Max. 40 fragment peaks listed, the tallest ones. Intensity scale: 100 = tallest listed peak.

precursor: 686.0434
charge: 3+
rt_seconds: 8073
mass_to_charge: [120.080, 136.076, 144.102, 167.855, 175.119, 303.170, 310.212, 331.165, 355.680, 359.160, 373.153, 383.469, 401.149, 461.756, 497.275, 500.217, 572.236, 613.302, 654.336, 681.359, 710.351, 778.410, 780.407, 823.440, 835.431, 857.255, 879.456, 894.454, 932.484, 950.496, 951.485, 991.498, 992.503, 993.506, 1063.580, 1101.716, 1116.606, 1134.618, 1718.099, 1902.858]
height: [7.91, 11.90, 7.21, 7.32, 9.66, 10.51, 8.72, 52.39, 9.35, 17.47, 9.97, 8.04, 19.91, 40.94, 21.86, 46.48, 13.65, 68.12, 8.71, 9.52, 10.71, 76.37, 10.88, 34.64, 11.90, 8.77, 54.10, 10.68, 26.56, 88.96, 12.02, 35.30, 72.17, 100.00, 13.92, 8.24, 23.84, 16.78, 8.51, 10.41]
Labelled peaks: 175.119 is y1 +R, 681.359 is y5, 778.410 is y6 +P, 879.456 is y7 +T, 950.496 is y8 +A, 1063.580 is y9 +I, 1134.618 is y10 +A, 401.149 is b3 +(+26.02)-C(+57.02)DV, 500.217 is b4 +V, 613.302 is b5 +L, 710.351 is b6 +P, 823.440 is b7 +L, 932.484 is y8-18, 1116.606 is y10-18, 373.153 is a3, 310.212 is VLP internal, 136.076 is Imm-Y
Shortlist:
1. (+26.02)-C(+57.02)DVVLPLVAIATPIEYTR (confidence 55%)

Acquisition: Proteolytic enzyme: trypsin. Spectrometer: Orbitrap Fusion Lumos.